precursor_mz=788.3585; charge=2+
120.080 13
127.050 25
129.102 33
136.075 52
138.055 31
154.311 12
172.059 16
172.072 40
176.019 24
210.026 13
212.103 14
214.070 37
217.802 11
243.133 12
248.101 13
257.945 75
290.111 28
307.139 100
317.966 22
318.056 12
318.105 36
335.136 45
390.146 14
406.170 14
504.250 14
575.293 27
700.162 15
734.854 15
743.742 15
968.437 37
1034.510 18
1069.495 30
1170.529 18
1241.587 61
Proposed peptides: {"[Carbamidomethyl]-NYATTYTEANGWK": "75%"}
Identified fragments:
504.250 y4
575.293 y5
968.437 y8
1069.495 y9
1170.529 y10
1241.587 y11
172.072 b1
335.136 b2
406.170 b3
129.102 y1-H2O
318.105 b2-NH3
307.139 a2
136.075 Y immonium

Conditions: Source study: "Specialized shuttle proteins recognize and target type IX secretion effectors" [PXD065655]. The sample was taken from Flavobacterium johnsoniae. Sample conditions: strain: CJ1827 (streptomycin-resistant derivative of ATCC 17061); material: cell lysate; medium: Casitone Yeast Extract (CYE); extract: anti-GFP co-immunoprecipitation after DSSO cross-linking. Protease for the digest: trypsin. Tandem mass spectra were obtained on Q Exactive Plus. The peak lists were processed by MaxQuant, which moves fragments of known charge to their 1+ m/z.